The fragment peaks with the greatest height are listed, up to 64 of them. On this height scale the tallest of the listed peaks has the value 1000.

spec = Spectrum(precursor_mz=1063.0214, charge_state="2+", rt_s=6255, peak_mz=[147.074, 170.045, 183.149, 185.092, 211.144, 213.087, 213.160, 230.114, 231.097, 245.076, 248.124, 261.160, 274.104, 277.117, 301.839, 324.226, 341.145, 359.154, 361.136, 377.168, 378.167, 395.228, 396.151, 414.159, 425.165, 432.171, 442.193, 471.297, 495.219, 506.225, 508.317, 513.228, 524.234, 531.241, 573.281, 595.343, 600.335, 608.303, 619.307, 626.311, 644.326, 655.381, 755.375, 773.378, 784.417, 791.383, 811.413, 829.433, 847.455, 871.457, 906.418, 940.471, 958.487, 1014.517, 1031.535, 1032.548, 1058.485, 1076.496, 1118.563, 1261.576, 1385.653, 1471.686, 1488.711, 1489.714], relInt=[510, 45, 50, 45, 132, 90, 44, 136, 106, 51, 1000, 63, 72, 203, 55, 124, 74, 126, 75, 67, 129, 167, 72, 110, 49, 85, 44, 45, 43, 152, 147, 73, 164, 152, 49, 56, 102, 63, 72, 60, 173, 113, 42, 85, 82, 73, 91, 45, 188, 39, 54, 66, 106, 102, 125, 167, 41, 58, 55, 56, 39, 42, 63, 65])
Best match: ASTGDVLFDTSPSPLIFETQ
Certainty: almost certain, 99%
Calculated monoisotopic mass: 2124.0263 Da; Precursor mass error: +0.9 ppm; Intensity explained: 77%; Bond coverage: 13 of 19; Protein's organism: Sordaria macrospora; Termini: one end was not made by the enzyme; Residues the ladder does not order: A1-D5, P12-S13, P14-L15
What each peak is:
248.124	y2
147.074	y1
277.117	FE internal
847.455	y7
644.326	b7
395.228	PSPL internal
524.234	y4
506.225	y4-18
531.241	b6
230.114	y2-18
211.144	PL internal
378.167	FET internal
359.154	y3-18
1031.535	y9
324.226	PLI internal
655.381	PSPLIF internal
414.159	b5-18
231.097	y2-17
1014.517	y9-17
600.335	PLIFE internal
432.171	b5
773.378	b8-18
361.136	STGD internal
791.383	b8
513.228	b6-18
619.307	y5-18
274.104	TGD internal
377.168	y3
1489.714	b15 isotope
1488.711	b15
261.160	LF internal
626.311	b7-18
1076.496	b11-18
1118.563	y10
906.418	b9
183.149	PL-28 internal
471.297	PLIF internal
829.433	y7-18
185.092	SP internal
213.160	VL internal

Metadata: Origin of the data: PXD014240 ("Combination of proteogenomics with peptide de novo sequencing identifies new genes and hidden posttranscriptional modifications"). Sample source (organism): Sordaria macrospora. Experimental condition: strain: R19027 (wild type); genotype: wild type; genome: PRJNA391581; material: mycelium; time: 7 days; medium: BMM liquid medium; method: trypsin digestion, pH 8. Peptides were produced with trypsin as the protease.